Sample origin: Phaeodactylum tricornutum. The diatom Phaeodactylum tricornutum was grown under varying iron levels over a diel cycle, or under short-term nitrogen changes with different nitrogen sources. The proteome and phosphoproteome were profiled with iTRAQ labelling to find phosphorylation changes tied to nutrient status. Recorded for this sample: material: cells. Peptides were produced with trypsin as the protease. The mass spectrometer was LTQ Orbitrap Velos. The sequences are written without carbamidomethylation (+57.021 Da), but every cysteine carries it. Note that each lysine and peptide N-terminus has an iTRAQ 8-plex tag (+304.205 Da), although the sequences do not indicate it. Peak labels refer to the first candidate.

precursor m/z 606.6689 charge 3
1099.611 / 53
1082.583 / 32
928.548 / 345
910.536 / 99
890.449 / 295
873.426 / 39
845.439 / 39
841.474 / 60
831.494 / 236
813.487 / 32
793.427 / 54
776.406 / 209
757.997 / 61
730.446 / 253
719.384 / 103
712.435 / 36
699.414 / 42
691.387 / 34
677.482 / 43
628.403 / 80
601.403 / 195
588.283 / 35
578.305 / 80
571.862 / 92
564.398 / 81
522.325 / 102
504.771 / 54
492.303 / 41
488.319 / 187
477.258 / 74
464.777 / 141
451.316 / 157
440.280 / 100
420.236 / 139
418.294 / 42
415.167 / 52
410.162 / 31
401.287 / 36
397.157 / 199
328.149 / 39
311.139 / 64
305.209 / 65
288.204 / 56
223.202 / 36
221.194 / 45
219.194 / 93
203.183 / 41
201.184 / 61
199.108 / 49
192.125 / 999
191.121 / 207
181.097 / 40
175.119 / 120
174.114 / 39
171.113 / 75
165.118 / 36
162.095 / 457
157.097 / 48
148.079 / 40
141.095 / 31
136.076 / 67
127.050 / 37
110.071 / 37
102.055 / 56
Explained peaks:
immonium E 102.055
internal IG 171.113
y1 175.119
internal PT-H2O 181.097
internal PT 199.108
y2 288.204
internal PTE 328.149
y3 401.287
b1 420.236
y8 2+ 464.777
b2 477.258
y4 488.319
a3 578.305
y5 601.403
y6-H2O 712.435
b4 719.384
y6 730.446
b5 776.406
y7-H2O 813.487
y7 831.494
b6-NH3 873.426
b6 890.449
y8-H2O 910.536
y8 928.548
y10-NH3 1082.583
y10 1099.611
Interpretation: DGEIGNPTEISILR (prob. 0.99)
Modified residues: only the fixed ones | Elemental formula: C71[13C]7H132N21[15N]O27 | Calculated mass: 1816.9837 Da | Precursor error: +0.6 ppm | Intensity explained: 44% | Bonds covered: 12 of 13 | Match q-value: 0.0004 | Taxon: Phaeodactylum tricornutum | Residues the ladder does not order: E3-I4